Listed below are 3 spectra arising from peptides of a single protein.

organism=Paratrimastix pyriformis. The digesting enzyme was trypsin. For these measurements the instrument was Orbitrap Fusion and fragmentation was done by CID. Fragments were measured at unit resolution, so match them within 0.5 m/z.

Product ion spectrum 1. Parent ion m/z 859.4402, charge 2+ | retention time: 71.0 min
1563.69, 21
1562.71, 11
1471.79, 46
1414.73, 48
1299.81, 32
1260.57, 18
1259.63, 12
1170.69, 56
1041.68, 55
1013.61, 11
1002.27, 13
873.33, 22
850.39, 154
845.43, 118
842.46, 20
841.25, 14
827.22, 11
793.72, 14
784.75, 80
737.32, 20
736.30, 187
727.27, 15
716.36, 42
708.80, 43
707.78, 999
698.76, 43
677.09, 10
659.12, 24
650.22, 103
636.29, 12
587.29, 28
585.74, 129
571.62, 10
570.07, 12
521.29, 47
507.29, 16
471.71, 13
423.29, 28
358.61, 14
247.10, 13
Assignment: [TMT6plex]-K[TMT6plex]EEPVEEDGPM (0.99)
Matched peaks: y(2) 247.10, b(5) 2+ 521.29, b(6) 2+ 585.74, b(1) 587.29, b(7) 2+ 650.22, y(6)-H2O 659.12, b(8) 2+ 707.78, b(2) 716.36, b(9) 2+ 736.30, b(10) 2+ 784.75, b(3) 845.43, parent-H2O 2+ 850.39, y(8) 873.33, b(5) 1041.68, b(6) 1170.69, b(7) 1299.81, b(8) 1414.73, b(9) 1471.79

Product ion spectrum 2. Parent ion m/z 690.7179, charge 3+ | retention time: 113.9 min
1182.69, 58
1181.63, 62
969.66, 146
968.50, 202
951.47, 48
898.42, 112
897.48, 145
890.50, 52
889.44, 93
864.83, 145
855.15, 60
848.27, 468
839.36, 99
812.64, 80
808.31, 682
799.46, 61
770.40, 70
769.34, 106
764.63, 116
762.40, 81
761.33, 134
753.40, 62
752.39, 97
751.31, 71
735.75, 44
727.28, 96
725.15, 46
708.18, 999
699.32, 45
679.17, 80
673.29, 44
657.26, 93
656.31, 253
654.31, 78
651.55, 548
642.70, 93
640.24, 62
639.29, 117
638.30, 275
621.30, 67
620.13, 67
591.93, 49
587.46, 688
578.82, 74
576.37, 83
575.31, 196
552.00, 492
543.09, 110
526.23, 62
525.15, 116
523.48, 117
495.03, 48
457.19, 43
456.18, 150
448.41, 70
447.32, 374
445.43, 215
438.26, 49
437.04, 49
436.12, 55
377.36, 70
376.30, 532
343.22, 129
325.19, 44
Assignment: ENVISILQAGGVQADQAK[TMT6plex] (0.99)
Matched peaks: b(3)-H2O 325.19, b(3) 343.22, y(1) 376.30, y(1) isotope 377.36, b(4)-H2O 438.26, y(6) 2+ 445.43, y(2) 447.32, y(2) isotope 448.41, b(4) 456.18, b(4) isotope 457.19, y(8) 2+ 523.48, b(5)-H2O 525.15, y(9) 2+ 552.00, y(3) 575.31, y(3) isotope 576.37, y(10) 2+ 587.46, b(6)-H2O 638.30, y(11) 2+ 651.55, b(6) 656.31, b(6) isotope 657.26, y(4)-NH3 673.29, y(12) 2+ 708.18, b(7)-H2O 751.31, b(7)-NH3 752.39, b(7)-NH3 isotope 753.40, y(5) 761.33, y(5) isotope 762.40, y(13) 2+ 764.63, b(7) 769.34, y(14) 2+ 808.31, b(16) 2+ 812.64, b(17) 2+ 848.27, y(15) 2+ 864.83, y(6) 889.44, y(6) isotope 890.50, b(8) 897.48, b(9)-NH3 951.47, b(9) 968.50, b(9) isotope 969.66, b(12) 1181.63, b(12) isotope 1182.69

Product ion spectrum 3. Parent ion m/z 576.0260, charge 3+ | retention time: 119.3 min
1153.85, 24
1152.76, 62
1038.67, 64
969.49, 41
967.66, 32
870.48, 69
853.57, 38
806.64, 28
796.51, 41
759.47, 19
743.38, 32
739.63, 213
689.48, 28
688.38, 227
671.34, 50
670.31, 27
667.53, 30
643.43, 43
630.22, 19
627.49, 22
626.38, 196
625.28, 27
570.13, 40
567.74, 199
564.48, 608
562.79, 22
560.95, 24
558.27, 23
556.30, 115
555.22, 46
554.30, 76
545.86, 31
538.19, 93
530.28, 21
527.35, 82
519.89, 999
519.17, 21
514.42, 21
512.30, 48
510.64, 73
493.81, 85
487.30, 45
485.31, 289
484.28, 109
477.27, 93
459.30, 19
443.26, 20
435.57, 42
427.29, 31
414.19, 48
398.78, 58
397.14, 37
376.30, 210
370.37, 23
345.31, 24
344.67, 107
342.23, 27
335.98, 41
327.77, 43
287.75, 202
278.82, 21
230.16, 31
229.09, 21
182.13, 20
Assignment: [TMT6plex]-LLAVLGGNANPTK[TMT6plex] (0.99)
Matched peaks: y(3) 2+ 287.75, y(4) 2+ 344.67, y(1) 376.30, b(6) 2+ 398.78, b(7) 2+ 427.29, y(2)-H2O 459.30, y(2) 477.27, b(8) 2+ 484.28, y(8)-H2O 2+ 485.31, b(9) 2+ 519.89, b(3) 527.35, y(3)-H2O 556.30, b(10)-H2O 2+ 567.74, b(4) 626.38, b(4) isotope 627.49, y(4)-NH3 671.34, y(4) 688.38, y(4) isotope 689.48, b(5) 739.63, y(5) 759.47, b(6) 796.51, b(7) 853.57, b(8) 967.66, y(8)-H2O 969.49, b(9) 1038.67, b(10) 1152.76, b(10) isotope 1153.85

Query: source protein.
Large subunit ribosomal protein LP2 (PAPYR_6855, A0ABQ8UFR8).

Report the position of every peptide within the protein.
LLAVLGGNANPTK (81-93), ENVISILQAGGVQADQAK (94-111), KEEPVEEDGPM (170-180).

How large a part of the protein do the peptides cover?
Together they cover 42 out of 185 residues (23%).